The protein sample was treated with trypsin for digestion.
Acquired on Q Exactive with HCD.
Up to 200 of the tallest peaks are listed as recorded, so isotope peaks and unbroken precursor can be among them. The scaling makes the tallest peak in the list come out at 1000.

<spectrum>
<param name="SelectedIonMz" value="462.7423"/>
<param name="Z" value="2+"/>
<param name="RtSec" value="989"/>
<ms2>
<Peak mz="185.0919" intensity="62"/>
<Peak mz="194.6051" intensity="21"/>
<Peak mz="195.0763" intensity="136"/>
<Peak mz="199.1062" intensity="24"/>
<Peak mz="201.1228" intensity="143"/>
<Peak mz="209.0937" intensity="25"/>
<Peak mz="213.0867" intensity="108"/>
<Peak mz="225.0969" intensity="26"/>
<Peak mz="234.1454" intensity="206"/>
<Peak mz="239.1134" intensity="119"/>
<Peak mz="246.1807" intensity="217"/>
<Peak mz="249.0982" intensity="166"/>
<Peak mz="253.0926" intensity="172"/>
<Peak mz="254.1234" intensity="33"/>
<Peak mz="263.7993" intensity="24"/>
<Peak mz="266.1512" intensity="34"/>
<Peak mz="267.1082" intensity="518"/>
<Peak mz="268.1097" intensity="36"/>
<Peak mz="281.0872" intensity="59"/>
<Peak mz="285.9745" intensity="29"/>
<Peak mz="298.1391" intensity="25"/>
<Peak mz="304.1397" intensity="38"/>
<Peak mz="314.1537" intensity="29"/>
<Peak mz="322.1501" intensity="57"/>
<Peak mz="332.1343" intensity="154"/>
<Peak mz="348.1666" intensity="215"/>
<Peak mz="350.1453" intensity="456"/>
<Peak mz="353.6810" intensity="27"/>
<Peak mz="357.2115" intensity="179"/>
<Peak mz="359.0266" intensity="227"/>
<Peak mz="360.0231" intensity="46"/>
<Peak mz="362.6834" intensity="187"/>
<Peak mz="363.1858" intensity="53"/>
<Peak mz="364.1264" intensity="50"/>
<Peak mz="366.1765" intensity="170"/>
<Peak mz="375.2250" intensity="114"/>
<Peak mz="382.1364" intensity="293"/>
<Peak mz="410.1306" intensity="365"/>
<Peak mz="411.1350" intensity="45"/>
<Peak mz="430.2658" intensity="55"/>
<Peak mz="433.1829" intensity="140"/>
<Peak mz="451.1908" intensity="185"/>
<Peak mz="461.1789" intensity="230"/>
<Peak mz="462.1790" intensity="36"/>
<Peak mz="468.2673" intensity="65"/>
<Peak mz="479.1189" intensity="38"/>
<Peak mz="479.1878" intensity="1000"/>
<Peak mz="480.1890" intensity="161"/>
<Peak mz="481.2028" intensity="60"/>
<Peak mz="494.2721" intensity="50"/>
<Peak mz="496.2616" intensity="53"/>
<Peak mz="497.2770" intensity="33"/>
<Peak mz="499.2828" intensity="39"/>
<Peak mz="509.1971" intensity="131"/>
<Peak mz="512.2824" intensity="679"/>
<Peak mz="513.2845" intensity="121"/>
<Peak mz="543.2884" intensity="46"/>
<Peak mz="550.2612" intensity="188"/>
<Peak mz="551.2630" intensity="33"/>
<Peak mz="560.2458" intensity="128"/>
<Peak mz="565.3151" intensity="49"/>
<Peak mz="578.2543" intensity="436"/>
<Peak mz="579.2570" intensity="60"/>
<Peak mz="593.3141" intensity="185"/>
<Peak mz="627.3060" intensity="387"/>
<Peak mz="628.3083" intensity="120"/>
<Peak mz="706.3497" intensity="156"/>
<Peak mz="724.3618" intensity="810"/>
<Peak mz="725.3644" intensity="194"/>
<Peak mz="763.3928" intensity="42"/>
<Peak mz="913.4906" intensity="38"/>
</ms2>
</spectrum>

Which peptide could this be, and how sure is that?
SIPDHEVK
ID confidence: 0.99
Other possibilities: nothing close

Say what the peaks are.
246.18,y2
375.23,y3
512.28,y4
627.31,y5
314.15,y5 2+
724.36,y6
362.68,y6 2+
201.12,b2
550.26,b5
357.21,y3-H2O
494.27,y4-H2O
706.35,y6-H2O
353.68,y6-H2O 2+
348.17,HEV-H2O internal
350.15,PDH internal
364.13,DHE-H2O internal
366.18,HEV internal
382.14,DHE internal
479.19,PDHE internal
481.20,DHEV internal
578.25,PDHEV internal
363.19,y6 2+ iso1
480.19,PDHE internal iso1
513.28,y4 iso1
551.26,b5 iso1
579.26,PDHEV internal iso1
628.31,y5 iso1
725.36,y6 iso1

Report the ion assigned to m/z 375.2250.
The peak at m/z 375.2250 is assigned to y3, which represents the last 3 residues (EVK), charge 1+.